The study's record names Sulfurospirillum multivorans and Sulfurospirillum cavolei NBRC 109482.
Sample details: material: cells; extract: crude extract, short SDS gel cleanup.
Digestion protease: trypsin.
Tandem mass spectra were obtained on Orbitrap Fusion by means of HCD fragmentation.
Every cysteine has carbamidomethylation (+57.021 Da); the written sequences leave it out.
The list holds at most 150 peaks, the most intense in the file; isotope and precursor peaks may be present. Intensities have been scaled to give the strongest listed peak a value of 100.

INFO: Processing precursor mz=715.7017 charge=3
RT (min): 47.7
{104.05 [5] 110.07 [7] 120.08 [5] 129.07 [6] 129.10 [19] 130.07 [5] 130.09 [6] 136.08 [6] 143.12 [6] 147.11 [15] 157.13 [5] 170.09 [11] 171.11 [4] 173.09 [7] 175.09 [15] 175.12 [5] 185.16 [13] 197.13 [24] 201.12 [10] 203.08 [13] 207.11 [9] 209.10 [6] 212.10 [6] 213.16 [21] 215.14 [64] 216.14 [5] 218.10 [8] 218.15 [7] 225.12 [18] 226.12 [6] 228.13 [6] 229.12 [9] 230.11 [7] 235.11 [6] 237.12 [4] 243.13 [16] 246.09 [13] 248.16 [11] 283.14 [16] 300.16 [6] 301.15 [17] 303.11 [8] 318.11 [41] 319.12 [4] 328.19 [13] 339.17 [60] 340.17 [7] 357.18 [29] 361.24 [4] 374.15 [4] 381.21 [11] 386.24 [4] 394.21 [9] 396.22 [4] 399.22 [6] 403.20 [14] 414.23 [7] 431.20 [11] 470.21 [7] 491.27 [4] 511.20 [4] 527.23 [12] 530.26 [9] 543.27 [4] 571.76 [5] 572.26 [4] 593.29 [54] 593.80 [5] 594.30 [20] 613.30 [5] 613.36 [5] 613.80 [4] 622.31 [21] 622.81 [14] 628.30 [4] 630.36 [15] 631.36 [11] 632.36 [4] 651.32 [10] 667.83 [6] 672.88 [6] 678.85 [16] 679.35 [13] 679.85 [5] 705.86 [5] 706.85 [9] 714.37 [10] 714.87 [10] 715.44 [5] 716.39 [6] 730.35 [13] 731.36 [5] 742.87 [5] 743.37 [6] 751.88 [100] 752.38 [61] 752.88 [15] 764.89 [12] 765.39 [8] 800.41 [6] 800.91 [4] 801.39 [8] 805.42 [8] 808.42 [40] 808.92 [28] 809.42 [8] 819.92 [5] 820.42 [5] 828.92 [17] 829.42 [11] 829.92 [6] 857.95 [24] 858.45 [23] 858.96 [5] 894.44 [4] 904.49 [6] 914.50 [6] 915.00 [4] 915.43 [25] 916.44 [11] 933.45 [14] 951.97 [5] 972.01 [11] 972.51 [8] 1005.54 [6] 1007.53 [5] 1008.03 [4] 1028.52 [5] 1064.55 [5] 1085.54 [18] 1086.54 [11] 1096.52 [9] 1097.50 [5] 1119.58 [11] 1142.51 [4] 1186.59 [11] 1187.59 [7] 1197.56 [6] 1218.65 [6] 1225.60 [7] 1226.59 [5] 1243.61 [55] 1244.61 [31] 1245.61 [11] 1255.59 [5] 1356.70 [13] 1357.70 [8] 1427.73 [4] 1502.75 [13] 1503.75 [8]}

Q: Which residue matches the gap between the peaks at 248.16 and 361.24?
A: For a gap of 113.08, the match is leucine or isoleucine (L/I), with residue mass 113.08.

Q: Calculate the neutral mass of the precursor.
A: 2144.083 Da, obtained as 3 × (m/z − 1.00728).

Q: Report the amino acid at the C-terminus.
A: Lysine (K)

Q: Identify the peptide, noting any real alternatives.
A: MADIVLPATTEQERNDITK, 99%

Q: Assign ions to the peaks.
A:
147.11: y1
248.16: y2
361.24: y3
667.83: y11(2+)
1502.75: y13
751.88: y13(2+)
808.42: y14(2+)
857.95: y15(2+)
914.50: y16(2+)
972.01: y17(2+)
1007.53: y18(2+)
203.08: b2
318.11: b3
431.20: b4
530.26: b5
129.10: y1-H2O
130.09: y1-NH3
742.87: y13-H2O(2+)
743.37: y13-NH3(2+)
175.09: a2
403.20: a4
300.16: int(ADI)
328.19: int(DIV)
399.22: int(ADIV)
104.05: imm. M
319.12: b3 iso1
752.38: y13(2+) iso1
752.88: y13(2+) iso2
808.92: y14(2+) iso1
809.42: y14(2+) iso2
858.45: y15(2+) iso1
858.96: y15(2+) iso2
915.00: y16(2+) iso1
972.51: y17(2+) iso1
1008.03: y18(2+) iso1
1503.75: y13 iso1
Looks chimeric with: EINMGATAIGTGINAHPDYAK, charge 3, m/z 715.35; its peaks: y2 218.15, b2 243.13, b3 357.18, y3 381.21, y5 593.29, y6 730.35, y7 801.39, y8 915.43, y9 1028.52, y10 1085.54, y11 1186.59, y12 1243.61, y13 1356.70, y14 1427.73